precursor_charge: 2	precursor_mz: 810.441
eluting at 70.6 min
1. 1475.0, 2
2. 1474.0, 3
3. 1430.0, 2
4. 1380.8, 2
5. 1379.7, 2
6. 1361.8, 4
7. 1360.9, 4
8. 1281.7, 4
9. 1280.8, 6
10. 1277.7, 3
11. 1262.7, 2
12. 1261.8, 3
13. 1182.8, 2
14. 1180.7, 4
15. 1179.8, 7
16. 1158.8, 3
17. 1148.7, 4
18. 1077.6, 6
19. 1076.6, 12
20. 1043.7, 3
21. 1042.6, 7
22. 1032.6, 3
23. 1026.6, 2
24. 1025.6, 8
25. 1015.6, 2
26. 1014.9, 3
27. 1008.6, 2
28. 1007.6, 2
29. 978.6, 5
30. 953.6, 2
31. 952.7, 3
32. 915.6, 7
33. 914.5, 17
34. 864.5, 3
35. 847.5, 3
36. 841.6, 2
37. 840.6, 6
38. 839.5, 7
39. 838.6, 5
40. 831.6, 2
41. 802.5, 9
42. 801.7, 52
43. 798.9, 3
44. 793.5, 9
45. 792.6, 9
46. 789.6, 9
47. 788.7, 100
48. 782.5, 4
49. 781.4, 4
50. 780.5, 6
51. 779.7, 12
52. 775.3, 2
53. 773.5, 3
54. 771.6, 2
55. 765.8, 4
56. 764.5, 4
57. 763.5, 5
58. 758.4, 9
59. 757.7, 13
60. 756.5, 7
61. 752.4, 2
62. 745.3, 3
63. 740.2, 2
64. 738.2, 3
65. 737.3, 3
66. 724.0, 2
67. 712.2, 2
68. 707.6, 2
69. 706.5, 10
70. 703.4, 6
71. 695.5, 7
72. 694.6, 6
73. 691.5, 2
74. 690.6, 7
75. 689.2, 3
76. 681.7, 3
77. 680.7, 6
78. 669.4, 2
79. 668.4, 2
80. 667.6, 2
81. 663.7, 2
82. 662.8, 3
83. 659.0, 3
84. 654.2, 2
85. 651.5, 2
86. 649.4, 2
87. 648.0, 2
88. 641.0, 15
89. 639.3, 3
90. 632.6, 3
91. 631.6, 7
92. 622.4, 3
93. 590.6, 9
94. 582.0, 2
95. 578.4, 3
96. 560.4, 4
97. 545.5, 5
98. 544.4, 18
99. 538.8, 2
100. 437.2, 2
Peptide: [+26.0157]-TLVTHQTGPDGQVIK (leaning)
Observed mass: 1618.867 Da
Ions assigned: {"y5": 544.4, "y5 M+1": 545.5, "b5-18": 560.4, "b5": 578.4, "y11(2+)": 590.6, "y12(2+)": 641.0, "b6": 706.5, "b6 M+1": 707.6, "y7": 756.5, "p-18(2+)": 801.7, "b8-17": 847.5, "b8": 864.5, "y9": 914.5, "y9 M+1": 915.6, "y10-17": 1025.6, "y10-17 M+1": 1026.6, "y10": 1042.6, "y10 M+1": 1043.7, "b10": 1076.6, "b10 M+1": 1077.6, "b12": 1261.8, "y12": 1280.8, "y12 M+1": 1281.7, "y13": 1379.7, "y13 M+1": 1380.8, "b14": 1474.0}

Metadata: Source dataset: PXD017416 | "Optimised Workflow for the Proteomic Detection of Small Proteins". Material from Bacillus subtilis subsp. subtilis str. 168 was analysed. The sample: strain: 168 trp+; material: cells; extract: trypsin digest; method: LTQ Orbitrap Elite, CID. Digest: trypsin. Fragmented by CID. Fragment masses are of low resolution, good to about 0.5 m/z.